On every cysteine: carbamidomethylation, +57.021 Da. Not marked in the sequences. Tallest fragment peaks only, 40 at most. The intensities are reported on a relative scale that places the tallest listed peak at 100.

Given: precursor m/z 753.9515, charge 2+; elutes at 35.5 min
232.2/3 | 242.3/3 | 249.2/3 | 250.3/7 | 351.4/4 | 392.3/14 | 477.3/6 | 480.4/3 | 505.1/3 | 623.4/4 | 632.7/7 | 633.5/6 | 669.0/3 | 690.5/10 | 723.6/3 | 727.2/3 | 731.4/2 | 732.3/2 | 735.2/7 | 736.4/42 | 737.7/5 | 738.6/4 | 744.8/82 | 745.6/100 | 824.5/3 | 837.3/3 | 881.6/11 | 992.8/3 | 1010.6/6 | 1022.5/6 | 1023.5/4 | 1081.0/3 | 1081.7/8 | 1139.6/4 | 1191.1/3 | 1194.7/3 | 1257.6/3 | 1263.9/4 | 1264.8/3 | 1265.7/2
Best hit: QLALAEGK[+6.0201]PIETPK[+6.0201] [secure]
Modified residues: a heavy SILAC label on K8 and a heavy SILAC label on K14; Bond coverage: 8 of 13; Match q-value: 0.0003; Source protein: Methionine--tRNA ligase, cytoplasmic (Mars1, Q68FL6); Residues: 884-897; Neutral mass: 1505.888 Da; Stretches of unproven order: Q1-L2, A5-E6, P9-E11, P13-K14
Fragment annotation: 250.3 [y2]; 351.4 [y3]; 690.5 [y6]; 824.5 [y7]; 881.6 [y8]; 1081.7 [y10]; 1194.7 [y11]; 242.3 [b2]; 232.2 [y2-18]; 1139.6 [b11-17]; 744.8 [p-18^2+]

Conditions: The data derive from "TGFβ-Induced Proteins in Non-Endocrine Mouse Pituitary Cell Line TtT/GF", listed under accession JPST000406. Source organism: Mus musculus. Experimental condition: strain: TtT/GF; material: cultured cells; silac mix: vehicle (light) and TGFβ (heavy); fraction: fraction 10. The digesting enzyme was trypsin. Instrument | LTQ Orbitrap. Fragment tolerance: 0.5 m/z.